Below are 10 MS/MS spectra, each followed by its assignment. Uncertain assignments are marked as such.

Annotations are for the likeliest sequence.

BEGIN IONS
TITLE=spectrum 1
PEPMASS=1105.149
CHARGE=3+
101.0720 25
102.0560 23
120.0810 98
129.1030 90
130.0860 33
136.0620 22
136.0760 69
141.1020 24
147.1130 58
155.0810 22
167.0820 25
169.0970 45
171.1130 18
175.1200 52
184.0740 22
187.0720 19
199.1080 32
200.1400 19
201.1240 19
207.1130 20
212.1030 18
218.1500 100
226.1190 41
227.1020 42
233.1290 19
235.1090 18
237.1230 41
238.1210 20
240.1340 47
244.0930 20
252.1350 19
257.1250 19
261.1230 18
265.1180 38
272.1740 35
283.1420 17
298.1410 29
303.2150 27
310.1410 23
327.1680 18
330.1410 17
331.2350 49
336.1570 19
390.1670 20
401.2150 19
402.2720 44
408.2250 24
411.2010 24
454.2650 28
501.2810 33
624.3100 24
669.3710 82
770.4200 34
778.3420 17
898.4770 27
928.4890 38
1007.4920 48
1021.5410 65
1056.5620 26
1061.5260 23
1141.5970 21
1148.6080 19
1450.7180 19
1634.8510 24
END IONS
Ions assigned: y1 +K at 147.1130, y2 +A at 218.1500, y3 +I at 331.2350, y4 +A at 402.2720, y10 at 1141.5970, b5 at 330.1410, y1-H2O at 129.1030, y1-NH3 at 130.0860, y2-H2O at 200.1400, y2-NH3 at 201.1240, b6-H2O at 411.2010, b9-H2O at 624.3100, int. GGE at 244.0930, int. PEA at 298.1410, E immonium at 102.0560, F immonium at 120.0810, Y immonium at 136.0760
Top hit: GGASGVGGVAAT(+79.97)PEASS(+79.97)INGGGEESYNDFLAIAK
Estimated confidence: 15%
Close rivals: GGASGVGGVAAT(+79.97)PEAS(+79.97)SINGGGEESYNDFLAIAK, probability 15%; GGASGVGGVAAT(+79.97)PEASSINGGGEES(+79.97)YNDFLAIAK, probability 10%; GGAS(+79.97)GVGGVAAT(+79.97)PEASSINGGGEESYNDFLAIAK, probability 5%
Positional isomers that this scan does not fully resolve.

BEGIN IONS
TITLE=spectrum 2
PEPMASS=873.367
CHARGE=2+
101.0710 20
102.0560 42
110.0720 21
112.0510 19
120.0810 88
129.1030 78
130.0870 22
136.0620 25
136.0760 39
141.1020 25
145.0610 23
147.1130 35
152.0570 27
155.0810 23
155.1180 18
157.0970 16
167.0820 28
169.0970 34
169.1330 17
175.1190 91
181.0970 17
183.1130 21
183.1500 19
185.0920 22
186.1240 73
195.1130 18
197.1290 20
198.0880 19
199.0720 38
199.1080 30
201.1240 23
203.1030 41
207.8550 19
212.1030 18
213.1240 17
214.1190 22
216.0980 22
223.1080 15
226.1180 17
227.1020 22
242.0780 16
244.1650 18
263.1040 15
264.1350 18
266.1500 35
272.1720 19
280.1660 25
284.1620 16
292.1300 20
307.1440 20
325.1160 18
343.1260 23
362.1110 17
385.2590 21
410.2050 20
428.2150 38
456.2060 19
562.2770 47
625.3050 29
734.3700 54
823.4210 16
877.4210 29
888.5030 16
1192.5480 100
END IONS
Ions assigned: y1 +R at 175.1190, y4 +QMQ at 562.2770, y7 +SLD at 877.4210, y10 +PSM at 1192.5480, b2 +GS at 145.0610, b4-H3PO4 at 343.1260, b5-H3PO4 at 456.2060, Q immonium at 101.0710, E immonium at 102.0560
Top hit: GSES(+79.97)LPSMSLDQMQR
Estimated confidence: 90%

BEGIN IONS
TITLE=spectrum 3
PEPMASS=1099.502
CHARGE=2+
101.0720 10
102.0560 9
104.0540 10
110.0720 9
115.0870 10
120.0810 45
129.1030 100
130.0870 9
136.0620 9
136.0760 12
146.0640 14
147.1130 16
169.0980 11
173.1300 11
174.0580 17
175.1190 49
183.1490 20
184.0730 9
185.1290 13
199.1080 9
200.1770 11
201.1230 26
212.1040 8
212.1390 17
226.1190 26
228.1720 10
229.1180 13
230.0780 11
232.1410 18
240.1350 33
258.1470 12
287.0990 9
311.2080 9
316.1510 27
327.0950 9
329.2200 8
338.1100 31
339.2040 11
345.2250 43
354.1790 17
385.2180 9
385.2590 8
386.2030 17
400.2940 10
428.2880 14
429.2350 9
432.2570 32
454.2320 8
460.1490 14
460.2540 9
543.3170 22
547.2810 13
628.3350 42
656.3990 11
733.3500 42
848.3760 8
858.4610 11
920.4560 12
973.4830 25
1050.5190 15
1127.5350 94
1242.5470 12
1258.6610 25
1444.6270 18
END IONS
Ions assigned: y1 +R at 175.1190, y2 +G at 232.1410, y4 +TV at 432.2570, y5 +D at 547.2810, y7 +GE at 733.3500, y8 +D at 848.3760, b2 +KV at 228.1720, b3 +T at 329.2200, b4 +V at 428.2880, b5 +D at 543.3170, b6 +I at 656.3990, b8 +SD at 858.4610, b9 +D at 973.4830, y11-H3PO4 at 1127.5350, y12-H3PO4 at 1242.5470, y14-H3PO4 at 1444.6270, b3-H2O at 311.2080, a2 at 200.1770, a4 at 400.2940, prec-H3PO4++ at 1050.5190, int. TVG-H2O at 240.1350, int. TVG at 258.1470, int. TVD at 316.1510, int. TVDI at 429.2350, E immonium at 102.0560
Top hit: KVTVDISDDPIS(+79.97)DGEDTVGR
Estimated confidence: 99%

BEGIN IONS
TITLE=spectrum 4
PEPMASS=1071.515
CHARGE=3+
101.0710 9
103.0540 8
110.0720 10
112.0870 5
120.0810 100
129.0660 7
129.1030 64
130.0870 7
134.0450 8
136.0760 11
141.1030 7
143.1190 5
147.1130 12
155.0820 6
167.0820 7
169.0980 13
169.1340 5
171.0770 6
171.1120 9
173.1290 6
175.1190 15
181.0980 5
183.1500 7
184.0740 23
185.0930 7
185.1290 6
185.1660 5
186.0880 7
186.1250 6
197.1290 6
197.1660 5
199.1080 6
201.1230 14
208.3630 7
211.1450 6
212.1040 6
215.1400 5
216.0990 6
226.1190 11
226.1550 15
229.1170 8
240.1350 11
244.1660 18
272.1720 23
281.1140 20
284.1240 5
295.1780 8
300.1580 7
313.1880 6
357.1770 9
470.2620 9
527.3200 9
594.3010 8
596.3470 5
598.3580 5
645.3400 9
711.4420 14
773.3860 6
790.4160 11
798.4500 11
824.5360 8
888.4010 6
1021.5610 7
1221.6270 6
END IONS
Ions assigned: y1 +K at 147.1130, y2 +P at 244.1660, y8 at 888.4010, b5 at 527.3200, b6 +A at 598.3580, b7 +I at 711.4420, y1-H2O at 129.1030, y1-NH3 at 130.0870, y2-H2O at 226.1550, y3-H3PO4 at 313.1880, y6-H3PO4 at 594.3010, y8-H3PO4 at 790.4160, b3-H2O++ at 141.1030, Q immonium at 101.0710, H immonium at 110.0720
Top hit: KLGLDAILGQSSTAVSNTDGKTS(+79.97)PVGSHS(+79.97)PK
Estimated confidence: 45%
Close rivals: KLGLDAILGQSSTAVSNTDGKT(+79.97)SPVGSHS(+79.97)PK, probability 10%; KLGLDAILGQSSTAVS(+79.97)NTDGKTSPVGSHS(+79.97)PK, probability 5%; KLGLDAILGQSSTAVSNT(+79.97)DGKTSPVGSHS(+79.97)PK, probability 5%
Positional isomers that this scan does not fully resolve.

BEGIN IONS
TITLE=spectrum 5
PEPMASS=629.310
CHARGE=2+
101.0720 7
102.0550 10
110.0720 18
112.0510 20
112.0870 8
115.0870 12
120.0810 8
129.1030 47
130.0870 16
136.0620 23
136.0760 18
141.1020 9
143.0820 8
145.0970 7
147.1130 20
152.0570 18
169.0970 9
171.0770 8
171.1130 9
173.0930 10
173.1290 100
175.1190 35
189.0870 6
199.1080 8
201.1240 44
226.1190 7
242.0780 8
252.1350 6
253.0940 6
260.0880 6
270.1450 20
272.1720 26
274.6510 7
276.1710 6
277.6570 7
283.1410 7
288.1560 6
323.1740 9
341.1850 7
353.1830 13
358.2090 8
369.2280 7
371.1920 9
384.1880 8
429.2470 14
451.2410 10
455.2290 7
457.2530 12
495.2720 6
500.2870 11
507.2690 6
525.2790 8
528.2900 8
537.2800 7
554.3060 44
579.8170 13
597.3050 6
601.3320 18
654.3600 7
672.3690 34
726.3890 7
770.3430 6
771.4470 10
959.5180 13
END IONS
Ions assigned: y1 +K at 147.1130, y8 at 770.3430, b2 +SL at 201.1240, b3 +S at 288.1560, y1-H2O at 129.1030, y1-NH3 at 130.0870, y4-H3PO4 at 358.2090, y5-H3PO4 at 429.2470, y6-H3PO4 at 500.2870, y7-H3PO4 at 601.3320, y8-H3PO4 at 672.3690, y9-H3PO4 at 771.4470, y11-H3PO4 at 959.5180, b3-H2O at 270.1450, b4-H2O at 371.1920, a2 at 173.1290
Top hit: SLSTVATAAS(+79.97)AAK
Estimated confidence: 99%

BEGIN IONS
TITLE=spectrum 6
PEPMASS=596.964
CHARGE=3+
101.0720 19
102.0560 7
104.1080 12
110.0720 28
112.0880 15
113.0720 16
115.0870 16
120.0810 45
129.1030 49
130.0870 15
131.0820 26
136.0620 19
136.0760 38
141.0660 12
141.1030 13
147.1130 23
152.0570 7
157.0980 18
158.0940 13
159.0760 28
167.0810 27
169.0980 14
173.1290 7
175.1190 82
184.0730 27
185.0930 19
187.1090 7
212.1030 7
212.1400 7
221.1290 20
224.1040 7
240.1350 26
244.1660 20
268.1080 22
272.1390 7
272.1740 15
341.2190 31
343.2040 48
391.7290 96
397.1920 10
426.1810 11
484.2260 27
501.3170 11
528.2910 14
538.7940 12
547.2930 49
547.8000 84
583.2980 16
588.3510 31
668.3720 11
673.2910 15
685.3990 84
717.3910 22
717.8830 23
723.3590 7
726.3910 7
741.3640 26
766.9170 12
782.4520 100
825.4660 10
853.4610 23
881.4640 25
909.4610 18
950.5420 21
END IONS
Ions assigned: y1 +R at 175.1190, y4 +VLN at 501.3170, y5 +S at 588.3510, y6 +P at 685.3990, y6++ at 343.2040, y7 +P at 782.4520, y7++ at 391.7290, y9 +PA at 950.5420, b2 +GT at 159.0760, y1-NH3 at 158.0940, y2-NH3 at 272.1390, y6-NH3 at 668.3720, y14-H3PO4++ at 717.3910, y15-H3PO4++ at 766.9170, b2-H2O at 141.0660, b3-H2O at 240.1350, b8-H3PO4 at 741.3640, b10-H3PO4 at 909.4610, a2 at 131.0820, int. PA-CO at 141.1030, int. PS-CO at 157.0980, int. PS-H2O at 167.0810, int. PA at 169.0980, int. PS at 185.0930, int. VS at 187.1090, R-NH3 immonium at 112.0880
Top hit: GTVSGRNS(+79.97)PAPPSVLNR
Estimated confidence: 85%
Close rivals: GTVS(+79.97)GRNSPAPPSVLNR, probability 10%
Positional isomers that this scan does not fully resolve.

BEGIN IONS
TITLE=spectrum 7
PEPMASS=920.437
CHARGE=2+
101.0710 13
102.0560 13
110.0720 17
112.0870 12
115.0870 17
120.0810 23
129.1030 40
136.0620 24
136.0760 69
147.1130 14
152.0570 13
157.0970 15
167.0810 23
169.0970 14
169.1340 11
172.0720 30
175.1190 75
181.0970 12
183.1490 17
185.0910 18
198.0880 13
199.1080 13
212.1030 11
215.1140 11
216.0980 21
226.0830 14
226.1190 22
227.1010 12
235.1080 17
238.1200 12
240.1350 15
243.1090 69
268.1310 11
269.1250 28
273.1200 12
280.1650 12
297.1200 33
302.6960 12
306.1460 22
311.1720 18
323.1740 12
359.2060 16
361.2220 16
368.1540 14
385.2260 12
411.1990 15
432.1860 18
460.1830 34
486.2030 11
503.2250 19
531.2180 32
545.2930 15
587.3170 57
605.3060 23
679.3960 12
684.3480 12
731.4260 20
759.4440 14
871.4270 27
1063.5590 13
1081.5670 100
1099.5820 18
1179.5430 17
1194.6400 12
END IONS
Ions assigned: y1 +R at 175.1190, y3 +SV at 361.2220, y5 +PE at 587.3170, y11 at 1179.5430, b2 +NG at 172.0720, b3 +A at 243.1090, y9-H3PO4 at 871.4270, y11-H3PO4 at 1081.5670, y12-H3PO4 at 1194.6400, b3-NH3 at 226.0830, b5-NH3 at 460.1830, b6-NH3 at 531.2180, a3 at 215.1140, int. GTG-H2O at 198.0880, int. PE-CO at 199.1080, int. GTG at 216.0980, int. PE at 227.1010, int. AY at 235.1080, int. AYA at 306.1460, E immonium at 102.0560, R-NH3 immonium at 112.0870, Y immonium at 136.0760
Top hit: NGAYAALPLGTGS(+79.97)PESVR
Estimated confidence: 80%
Close rivals: NGAYAALPLGT(+79.97)GSPESVR, probability 10%
Positional isomers that this scan does not fully resolve.

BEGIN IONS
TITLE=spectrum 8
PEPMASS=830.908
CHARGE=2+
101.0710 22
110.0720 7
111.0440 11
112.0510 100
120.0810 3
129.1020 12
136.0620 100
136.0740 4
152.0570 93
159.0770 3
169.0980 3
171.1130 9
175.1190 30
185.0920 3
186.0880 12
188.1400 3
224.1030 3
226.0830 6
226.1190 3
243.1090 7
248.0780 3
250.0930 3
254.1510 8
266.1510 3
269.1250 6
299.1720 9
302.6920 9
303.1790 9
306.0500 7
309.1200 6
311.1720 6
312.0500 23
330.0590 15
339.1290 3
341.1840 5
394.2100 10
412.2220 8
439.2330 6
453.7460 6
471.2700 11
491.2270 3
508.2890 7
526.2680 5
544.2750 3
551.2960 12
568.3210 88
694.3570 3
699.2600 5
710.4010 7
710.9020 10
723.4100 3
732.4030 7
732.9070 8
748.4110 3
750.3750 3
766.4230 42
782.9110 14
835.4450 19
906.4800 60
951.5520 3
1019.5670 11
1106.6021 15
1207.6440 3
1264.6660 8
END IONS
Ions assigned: y1 +R at 175.1190, y2 +Q at 303.1790, y4 +PA at 471.2700, y5 +P at 568.3210, y7 +PT at 766.4230, b2 +LG at 171.1130, b3 +Q at 299.1720, b6 +GTS at 544.2750, y5-NH3 at 551.2960, y7-H2O at 748.4110, y8-H3PO4 at 835.4450, y9-H3PO4 at 906.4800, y9-H3PO4++ at 453.7460, y10-H3PO4 at 1019.5670, y11-H3PO4 at 1106.6021, y12-H3PO4 at 1207.6440, y13-H3PO4 at 1264.6660, b5-H2O at 439.2330, b6-H2O at 526.2680, int. GQG at 243.1090, int. PPA at 266.1510, int. PPAQ at 394.2100, Q immonium at 101.0710
Top hit: LGQGTSIAS(+79.97)PTPPAQR
Estimated confidence: 99%

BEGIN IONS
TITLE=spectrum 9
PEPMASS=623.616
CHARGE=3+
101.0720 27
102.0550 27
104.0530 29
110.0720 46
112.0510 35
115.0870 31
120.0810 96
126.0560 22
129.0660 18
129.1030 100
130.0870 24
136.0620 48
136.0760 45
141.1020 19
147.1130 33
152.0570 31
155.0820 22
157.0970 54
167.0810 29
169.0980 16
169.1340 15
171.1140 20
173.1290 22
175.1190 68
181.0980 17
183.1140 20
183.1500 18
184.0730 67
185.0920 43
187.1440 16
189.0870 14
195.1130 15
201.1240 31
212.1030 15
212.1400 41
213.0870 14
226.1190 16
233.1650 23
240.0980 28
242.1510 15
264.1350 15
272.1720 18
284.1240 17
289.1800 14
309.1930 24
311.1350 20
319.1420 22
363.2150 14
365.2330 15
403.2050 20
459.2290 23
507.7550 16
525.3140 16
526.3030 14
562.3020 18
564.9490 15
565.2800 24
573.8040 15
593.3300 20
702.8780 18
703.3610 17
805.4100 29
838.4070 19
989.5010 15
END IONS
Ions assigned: y1 +K at 147.1130, y5 at 593.3300, y7 +PD at 805.4100, y7++ at 403.2050, y9 +PS at 989.5010, y1-H2O at 129.1030, y1-NH3 at 130.0870, b2-H2O at 240.0980, b3-H2O at 311.1350, a1 at 102.0550, Q immonium at 101.0720, F immonium at 120.0810
Top hit: EQASS(+79.97)PTVPSPDAFLDK
Estimated confidence: 55%
Close rivals: EQASSPT(+79.97)VPSPDAFLDK, probability 20%; EQAS(+79.97)SPTVPSPDAFLDK, probability 15%
Positional isomers that this scan does not fully resolve.

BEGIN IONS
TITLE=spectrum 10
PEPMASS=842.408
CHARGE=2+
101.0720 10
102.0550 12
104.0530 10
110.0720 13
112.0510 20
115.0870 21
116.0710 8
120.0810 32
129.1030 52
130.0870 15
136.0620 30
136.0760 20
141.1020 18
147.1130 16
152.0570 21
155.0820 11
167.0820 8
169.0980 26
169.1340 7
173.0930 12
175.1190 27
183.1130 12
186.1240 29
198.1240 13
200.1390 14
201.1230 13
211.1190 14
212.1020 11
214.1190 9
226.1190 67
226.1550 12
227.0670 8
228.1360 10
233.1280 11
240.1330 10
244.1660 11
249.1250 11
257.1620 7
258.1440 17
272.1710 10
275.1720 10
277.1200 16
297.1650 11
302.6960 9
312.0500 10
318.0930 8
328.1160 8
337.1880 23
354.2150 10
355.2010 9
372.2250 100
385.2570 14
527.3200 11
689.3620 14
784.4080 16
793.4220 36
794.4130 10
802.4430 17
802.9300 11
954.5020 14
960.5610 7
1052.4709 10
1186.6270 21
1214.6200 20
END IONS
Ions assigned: y1 +K at 147.1130, y2 +Q at 275.1720, y3 +P at 372.2250, y6 +GPY at 689.3620, y7 +L at 802.4430, b10 at 1052.4709, y1-H2O at 129.1030, y1-NH3 at 130.0870, y2-H2O at 257.1620, y2-NH3 at 258.1440, y3-H2O at 354.2150, y3-NH3 at 355.2010, b2-NH3 at 211.1190, b3-H2O at 297.1650, b10-H3PO4 at 954.5020, b12-H3PO4 at 1214.6200, prec-H3PO4++ at 793.4220, Q immonium at 101.0720, E immonium at 102.0550, Y immonium at 136.0760
Top hit: ARSATVS(+79.97)ELGPYPQK
Estimated confidence: 30%
Close rivals: ARSAT(+79.97)VSELGPYPQK, probability 30%; ARS(+79.97)ATVSELGPYPQK, probability 30%
Positional isomers that this scan does not fully resolve.

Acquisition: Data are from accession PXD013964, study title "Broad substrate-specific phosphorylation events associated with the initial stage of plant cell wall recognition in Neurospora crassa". Organism: Neurospora crassa. The digestion used trypsin. Data acquired on Q Exactive.